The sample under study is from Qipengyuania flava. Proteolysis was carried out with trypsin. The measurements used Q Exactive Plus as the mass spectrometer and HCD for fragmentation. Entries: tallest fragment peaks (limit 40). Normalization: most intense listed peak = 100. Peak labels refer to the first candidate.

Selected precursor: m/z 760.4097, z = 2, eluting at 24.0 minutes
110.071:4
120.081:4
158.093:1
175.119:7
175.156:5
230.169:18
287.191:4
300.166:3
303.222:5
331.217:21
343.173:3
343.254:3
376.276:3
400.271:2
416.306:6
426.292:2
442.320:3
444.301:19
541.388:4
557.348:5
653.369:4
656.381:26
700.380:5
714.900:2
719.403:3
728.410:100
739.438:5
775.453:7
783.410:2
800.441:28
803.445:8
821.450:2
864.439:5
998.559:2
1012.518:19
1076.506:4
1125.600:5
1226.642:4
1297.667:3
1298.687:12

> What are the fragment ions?
imm F 120.081, y1-NH3 158.093, y1 175.119, tag ion 230.169, a1 303.222, b1 331.217, y3-NH3 343.173, a2 416.306, b2-H2O 426.292, b2 444.301, y6-CH4SO 653.369, b4 656.381, precursor-CH4SO^2 728.410, a5 775.453, y7-CH4SO 800.441, b5 803.445, y7 864.439, y9-CH4SO 1012.518, y10-CH4SO 1125.600

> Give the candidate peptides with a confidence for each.
(tmt)-TLPDFPM(ox)INAR, almost certain, 99%

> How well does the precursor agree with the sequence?
The theoretical m/z is 760.4106, which gives an error of -1.2 ppm.

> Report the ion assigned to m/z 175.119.
m/z 175.119 is identified as y1, representing the last residue (R), charge 1+.

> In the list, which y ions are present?
y1 and y7.

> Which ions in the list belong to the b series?
b1, b2, b4 and b5.